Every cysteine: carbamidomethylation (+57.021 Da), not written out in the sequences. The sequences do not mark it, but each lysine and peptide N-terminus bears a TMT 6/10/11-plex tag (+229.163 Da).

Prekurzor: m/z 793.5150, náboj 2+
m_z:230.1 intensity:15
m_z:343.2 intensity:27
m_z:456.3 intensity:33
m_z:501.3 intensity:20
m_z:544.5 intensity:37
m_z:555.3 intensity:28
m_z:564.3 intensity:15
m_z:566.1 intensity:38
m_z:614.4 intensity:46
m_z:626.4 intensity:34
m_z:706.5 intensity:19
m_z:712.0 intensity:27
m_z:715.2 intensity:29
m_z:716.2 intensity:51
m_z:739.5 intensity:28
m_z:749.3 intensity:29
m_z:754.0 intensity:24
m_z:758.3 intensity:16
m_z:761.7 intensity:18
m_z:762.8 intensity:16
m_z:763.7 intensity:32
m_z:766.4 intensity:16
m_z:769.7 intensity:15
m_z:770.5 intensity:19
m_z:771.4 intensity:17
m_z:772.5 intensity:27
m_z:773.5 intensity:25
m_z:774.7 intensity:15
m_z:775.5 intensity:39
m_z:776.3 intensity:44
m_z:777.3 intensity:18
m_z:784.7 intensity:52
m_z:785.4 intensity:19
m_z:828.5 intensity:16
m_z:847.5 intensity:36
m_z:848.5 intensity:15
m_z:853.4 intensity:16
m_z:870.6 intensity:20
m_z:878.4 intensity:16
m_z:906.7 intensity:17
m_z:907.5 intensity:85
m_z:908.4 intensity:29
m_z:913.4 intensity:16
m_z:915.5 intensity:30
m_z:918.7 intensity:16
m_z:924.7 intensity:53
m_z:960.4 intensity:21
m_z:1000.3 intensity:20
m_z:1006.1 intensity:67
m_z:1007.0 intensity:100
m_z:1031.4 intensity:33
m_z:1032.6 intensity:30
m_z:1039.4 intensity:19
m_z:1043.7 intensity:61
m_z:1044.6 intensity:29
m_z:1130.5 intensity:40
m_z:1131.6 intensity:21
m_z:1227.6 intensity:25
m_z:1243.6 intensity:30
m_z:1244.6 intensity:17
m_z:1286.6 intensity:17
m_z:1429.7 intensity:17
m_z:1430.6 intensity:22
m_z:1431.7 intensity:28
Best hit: LIVALMKPSR
Confidence: confident, 99%
Other candidates: none found
Calculated monoisotopic mass: 1585.0155 Da
Explained intensity: 33%
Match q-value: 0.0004
Marked peaks: b1 = 343.2, b2 = 456.3, b3 = 555.3, y8^2 = 566.1, b7^2 = 614.4, b4 = 626.4, b9^2 = 706.5, y4 = 716.2, b5 = 739.5, p-H2O^2 = 784.7, y5 = 847.5, y5+i = 848.5, b6 = 870.6, y6 = 960.4, y7 = 1031.4, y8 = 1130.5, y8+i = 1131.6, b7 = 1227.6, y9 = 1243.6, y9+i = 1244.6

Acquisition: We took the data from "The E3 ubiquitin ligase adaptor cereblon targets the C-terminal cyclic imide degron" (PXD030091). The study's record names Homo sapiens and Bos taurus. Conditions of this sample: strain: MM.1S; material: cells. Digestion: trypsin. The instrument was Orbitrap Fusion Lumos, and the fragmentation method was CID. Fragment m/z values are accurate only to about 0.5.